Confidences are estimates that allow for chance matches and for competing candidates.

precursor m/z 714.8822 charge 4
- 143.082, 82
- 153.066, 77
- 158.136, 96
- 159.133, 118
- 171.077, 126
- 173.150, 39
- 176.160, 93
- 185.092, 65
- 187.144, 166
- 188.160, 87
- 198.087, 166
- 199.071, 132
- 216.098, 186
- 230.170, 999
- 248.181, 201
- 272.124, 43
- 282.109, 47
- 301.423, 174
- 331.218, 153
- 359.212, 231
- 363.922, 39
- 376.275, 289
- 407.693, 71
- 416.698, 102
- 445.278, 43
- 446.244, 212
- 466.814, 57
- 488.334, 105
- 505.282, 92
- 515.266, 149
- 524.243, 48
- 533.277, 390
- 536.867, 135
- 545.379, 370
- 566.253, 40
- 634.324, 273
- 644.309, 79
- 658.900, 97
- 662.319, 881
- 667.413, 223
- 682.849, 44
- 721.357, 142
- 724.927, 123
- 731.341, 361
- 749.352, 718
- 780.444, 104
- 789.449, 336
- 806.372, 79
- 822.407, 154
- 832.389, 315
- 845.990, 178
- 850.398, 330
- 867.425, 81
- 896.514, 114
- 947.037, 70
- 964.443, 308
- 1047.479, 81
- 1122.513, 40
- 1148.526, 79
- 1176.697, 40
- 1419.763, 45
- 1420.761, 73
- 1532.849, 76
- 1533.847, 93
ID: (+229.16)-ESSESTNTTIEDEDTK(+229.16)VRK(+229.16) - 99%
Monoisotopic mass: 2855.4969 Da
Precursor mass error: +1.0 ppm
Matched intensity: 77%
Protein match: Calcium/calmodulin-dependent protein kinase type II subunit alpha (Camk2a, P11798)
Protein's organism: Mus musculus
Order not shown by the fragments: E13-D14, T15-R18
Fragment assignments:
ion	m/z
int(TN-H2O)	198.087
int(TN)	216.098
tag ion	230.170
a(1)	331.218
b(1)	359.212
y(5)+++	363.922
y(1)	376.275
y(7)+++	445.278
b(2)	446.244
a(3)	505.282
b(3)-H2O	515.266
b(3)	533.277
y(5)-NH3++	536.867
y(5)++	545.379
a(4)	634.324
b(4)-H2O	644.309
y(7)-NH3++	658.900
b(4)	662.319
y(7)++	667.413
a(5)	721.357
y(8)++	724.927
b(5)-H2O	731.341
b(5)	749.352
y(9)-H2O++	780.444
y(9)++	789.449
a(6)	822.407
b(6)-H2O	832.389
y(10)++	845.990
b(6)	850.398
y(11)++	896.514
y(12)++	947.037
b(7)	964.443
b(8)-H2O	1047.479
b(9)-H2O	1148.526

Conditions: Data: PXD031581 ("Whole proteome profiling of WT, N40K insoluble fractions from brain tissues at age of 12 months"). Species sampled: Mus musculus. Sample conditions: run type: fraction series; material: hippocampus; time: 12 months of age; extract: RIPA-insoluble fraction (8 M urea, 2% SDS); tmt mix: wild type and N40K transgenic; fraction: 25. The peptides result from digestion with trypsin. Instrument: Q Exactive HF (fragmentation by HCD).